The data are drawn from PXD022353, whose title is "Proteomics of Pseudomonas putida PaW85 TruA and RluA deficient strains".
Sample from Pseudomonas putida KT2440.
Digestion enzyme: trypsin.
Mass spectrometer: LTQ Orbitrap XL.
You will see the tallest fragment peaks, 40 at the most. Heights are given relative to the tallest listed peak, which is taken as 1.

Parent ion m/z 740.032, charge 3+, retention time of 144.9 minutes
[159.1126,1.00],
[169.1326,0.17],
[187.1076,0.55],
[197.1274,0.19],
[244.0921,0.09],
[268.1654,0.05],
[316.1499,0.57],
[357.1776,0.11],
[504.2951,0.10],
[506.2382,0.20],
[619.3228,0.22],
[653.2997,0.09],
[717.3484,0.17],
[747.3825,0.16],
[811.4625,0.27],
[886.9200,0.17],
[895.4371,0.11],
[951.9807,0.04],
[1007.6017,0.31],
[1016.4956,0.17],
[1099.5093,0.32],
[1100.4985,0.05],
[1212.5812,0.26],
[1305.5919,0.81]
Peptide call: SVEIQDIKPSENMQLAMER
Reliability: probable, 90%
Runners-up: none
Modifications: none
Calculated monoisotopic mass: 2217.0770 Da
Intensity explained: 72%
Taxon: Pseudomonas putida
Residues the ladder does not order: S1-V2, Q5-I7, P9-M13, A16-R19
Matched peaks: 506.2382: y4; 619.3228: y5; 747.3825: y6; 1305.5919: y11; 653.2997: y11²⁺; 717.3484: y12²⁺; 895.4371: y15²⁺; 951.9807: y16²⁺; 1016.4956: y17²⁺; 187.1076: b2; 316.1499: b3; 886.9200: y15-NH3²⁺; 159.1126: a2; 244.0921: int. QD; 357.1776: int. IQD